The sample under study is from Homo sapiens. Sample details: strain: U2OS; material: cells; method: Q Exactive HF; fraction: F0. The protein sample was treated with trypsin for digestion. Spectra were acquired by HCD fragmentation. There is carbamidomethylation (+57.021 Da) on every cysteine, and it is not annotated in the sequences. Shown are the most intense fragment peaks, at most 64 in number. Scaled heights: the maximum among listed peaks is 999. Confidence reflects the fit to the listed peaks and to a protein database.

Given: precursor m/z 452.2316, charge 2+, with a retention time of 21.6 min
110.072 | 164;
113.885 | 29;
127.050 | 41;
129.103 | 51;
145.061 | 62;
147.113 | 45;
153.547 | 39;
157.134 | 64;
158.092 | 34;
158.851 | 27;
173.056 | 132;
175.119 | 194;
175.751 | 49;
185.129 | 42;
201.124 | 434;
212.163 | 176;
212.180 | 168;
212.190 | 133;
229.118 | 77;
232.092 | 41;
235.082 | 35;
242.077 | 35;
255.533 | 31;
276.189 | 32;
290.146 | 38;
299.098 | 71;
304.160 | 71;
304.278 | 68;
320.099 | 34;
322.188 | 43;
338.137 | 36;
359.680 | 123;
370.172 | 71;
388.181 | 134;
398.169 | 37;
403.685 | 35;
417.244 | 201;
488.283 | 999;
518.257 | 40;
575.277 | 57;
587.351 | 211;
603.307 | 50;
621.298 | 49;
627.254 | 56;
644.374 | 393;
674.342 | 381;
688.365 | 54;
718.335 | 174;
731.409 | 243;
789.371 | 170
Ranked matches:
#1 N[Deamidated]GSGVALER (confidence 99%)
Molecular formula: C36H62N12O15 | Calculated monoisotopic mass: 902.4458 Da | Error: +3.2 ppm | Matched intensity: 47% | Protein: Endonuclease/exonuclease/phosphatase family domain-containing protein 1 (EEPD1, Q7L9B9) | Position in protein: 552-560 | Measured neutral mass: 902.449 Da
Assigned peaks: a2 at 145.061 | internal-AL-CO at 157.134 | y1-NH3 at 158.092 | b2 at 173.056 | y1 at 175.119 | internal-AL at 185.129 | a3 at 232.092 | b3-H2O at 242.077 | b4-H2O at 299.098 | y2 at 304.160 | b5-H2O at 398.169 | y3 at 417.244 | y4 at 488.283 | y5 at 587.351 | y6 at 644.374 | y7 at 731.409